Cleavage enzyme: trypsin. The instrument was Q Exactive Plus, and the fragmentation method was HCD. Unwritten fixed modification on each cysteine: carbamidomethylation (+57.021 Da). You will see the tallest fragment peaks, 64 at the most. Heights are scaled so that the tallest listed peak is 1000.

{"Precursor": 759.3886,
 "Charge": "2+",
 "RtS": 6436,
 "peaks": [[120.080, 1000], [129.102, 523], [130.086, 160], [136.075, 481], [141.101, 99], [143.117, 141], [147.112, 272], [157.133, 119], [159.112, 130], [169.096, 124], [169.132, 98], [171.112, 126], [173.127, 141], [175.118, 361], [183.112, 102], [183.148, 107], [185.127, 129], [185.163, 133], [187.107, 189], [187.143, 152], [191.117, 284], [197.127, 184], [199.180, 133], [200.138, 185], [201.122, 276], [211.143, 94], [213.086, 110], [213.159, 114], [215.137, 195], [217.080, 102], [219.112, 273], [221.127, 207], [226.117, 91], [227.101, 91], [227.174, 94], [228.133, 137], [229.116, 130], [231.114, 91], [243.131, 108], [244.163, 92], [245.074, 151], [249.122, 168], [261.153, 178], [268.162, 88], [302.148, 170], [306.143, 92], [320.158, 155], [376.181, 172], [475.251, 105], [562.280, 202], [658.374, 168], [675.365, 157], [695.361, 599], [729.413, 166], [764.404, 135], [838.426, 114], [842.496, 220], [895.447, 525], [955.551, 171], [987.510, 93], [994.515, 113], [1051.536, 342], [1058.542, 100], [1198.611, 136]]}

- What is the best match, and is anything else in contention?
  AFTFGVGYLSVDGGK
Reliability: secure
Runners-up: none

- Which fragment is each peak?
  120.080 (imm F) | 129.102 (y1-H2O) | 130.086 (y1-NH3) | 136.075 (imm Y) | 147.112 (y1) | 173.127 (LS-CO internal) | 183.112 (LS-H2O internal) | 187.107 (y2-NH3) | 191.117 (a2) | 201.122 (LS internal) | 219.112 (b2) | 221.127 (FT-CO internal) | 231.114 (FT-H2O internal) | 249.122 (FT internal) | 261.153 (y3) | 302.148 (b3-H2O) | 306.143 (TFG internal) | 320.158 (b3) | 376.181 (y4) | 475.251 (y5) | 562.280 (y6) | 675.365 (y7) | 838.426 (y8) | 895.447 (y9) | 994.515 (y10) | 1051.536 (y11) | 1198.611 (y12)

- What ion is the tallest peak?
  The signal at m/z 120.080 is annotated imm F: the immonium ion of phenylalanine.

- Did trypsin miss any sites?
  No site was missed.